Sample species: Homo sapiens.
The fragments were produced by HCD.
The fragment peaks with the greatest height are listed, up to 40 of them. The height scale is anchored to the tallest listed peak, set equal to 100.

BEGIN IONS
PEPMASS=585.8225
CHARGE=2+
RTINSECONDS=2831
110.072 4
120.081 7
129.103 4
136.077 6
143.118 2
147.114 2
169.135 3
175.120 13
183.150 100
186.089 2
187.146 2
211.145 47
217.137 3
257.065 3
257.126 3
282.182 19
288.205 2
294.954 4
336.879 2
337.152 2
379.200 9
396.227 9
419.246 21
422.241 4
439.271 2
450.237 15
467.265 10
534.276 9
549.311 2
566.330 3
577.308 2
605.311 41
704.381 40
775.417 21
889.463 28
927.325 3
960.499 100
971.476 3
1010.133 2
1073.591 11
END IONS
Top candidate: PIANAVADMLR 99%
Elemental formula: C50H87N15O15S | Theoretical neutral mass: 1169.6227 Da | Mass error: +6.6 ppm | Intensity explained: 90% | Protein match: Tropomodulin-4 (TMOD4, Q9NZQ9) | Protein's organism: Homo sapiens | Neutral mass: 1169.630 Da | Stretches of unproven order: none
Fragment matches: y_1 175.120 | a_2 183.150 | internal-AN 186.089 | b_2 211.145 | internal-ANA 257.126 | b_3 282.182 | y_2 288.205 | b_4-NH3 379.200 | b_4 396.227 | y_3 419.246 | a_5 439.271 | b_5-NH3 450.237 | b_5 467.265 | y_4 534.276 | b_6-NH3 549.311 | b_6 566.330 | prec-NH3 2+ 577.308 | y_5 605.311 | y_6 704.381 | y_7 775.417 | y_8 889.463 | y_9 960.499 | y_10 1073.591